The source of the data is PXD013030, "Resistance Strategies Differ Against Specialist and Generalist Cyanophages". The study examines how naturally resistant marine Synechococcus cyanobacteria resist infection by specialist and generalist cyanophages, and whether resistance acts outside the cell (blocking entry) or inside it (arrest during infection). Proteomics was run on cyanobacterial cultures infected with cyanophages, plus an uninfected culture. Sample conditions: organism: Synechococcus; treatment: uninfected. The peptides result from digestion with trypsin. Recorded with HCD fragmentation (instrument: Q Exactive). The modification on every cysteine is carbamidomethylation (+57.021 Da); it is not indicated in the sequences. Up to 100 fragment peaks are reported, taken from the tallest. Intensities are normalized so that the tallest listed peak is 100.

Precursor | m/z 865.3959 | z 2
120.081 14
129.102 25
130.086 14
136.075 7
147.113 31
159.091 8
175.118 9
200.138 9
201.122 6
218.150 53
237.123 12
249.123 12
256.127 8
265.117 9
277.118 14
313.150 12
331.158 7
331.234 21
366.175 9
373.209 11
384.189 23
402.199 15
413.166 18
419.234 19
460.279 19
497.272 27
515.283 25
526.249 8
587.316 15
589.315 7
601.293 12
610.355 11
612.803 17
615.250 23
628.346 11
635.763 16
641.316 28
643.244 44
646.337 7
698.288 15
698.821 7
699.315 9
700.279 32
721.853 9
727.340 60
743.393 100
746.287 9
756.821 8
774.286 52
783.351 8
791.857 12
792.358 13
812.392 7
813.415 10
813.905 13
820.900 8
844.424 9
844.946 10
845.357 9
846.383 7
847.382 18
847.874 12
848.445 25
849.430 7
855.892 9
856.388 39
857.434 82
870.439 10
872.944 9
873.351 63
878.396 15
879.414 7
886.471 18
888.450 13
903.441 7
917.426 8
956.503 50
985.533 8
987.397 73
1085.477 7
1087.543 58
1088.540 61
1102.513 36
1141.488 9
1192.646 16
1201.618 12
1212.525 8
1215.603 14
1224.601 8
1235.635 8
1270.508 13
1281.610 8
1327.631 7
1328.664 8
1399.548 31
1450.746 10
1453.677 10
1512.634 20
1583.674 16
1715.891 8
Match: FEGDGHMVNPGEEIAK
Confidence: very strong
Also possible: none
Modifications: none
Elemental formula: C74H112N20O26S
Explained intensity: 65%
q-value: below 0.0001
Measured neutral mass: 1728.777 Da
Annotated peaks:
120.081: immonium F
129.102: y1-H2O
130.086: y1-NH3
147.113: y1
200.138: y2-H2O
201.122: y2-NH3
218.150: y2
249.123: a2
277.118: b2
331.234: y3
413.166: PGEE internal
460.279: y4
526.249: PGEEI internal
589.315: y5
612.803: y11^2
615.250: a6
635.763: b12^2
641.316: y12^2
643.244: b6
646.337: y6
698.821: y13^2
700.279: b13^2
727.340: y14^2
743.393: y7
746.287: a7
756.821: b14^2
774.286: b7
791.857: y15^2
792.358: y15^2 iso1
845.357: a8
856.388: precursor-H2O^2
857.434: y8
873.351: b8
956.503: y9
987.397: b9
1087.543: y10
1088.540: y10 iso1
1141.488: b11
1224.601: y11
1270.508: b12
1281.610: y12
1399.548: b13
1453.677: y14
1512.634: b14
1583.674: b15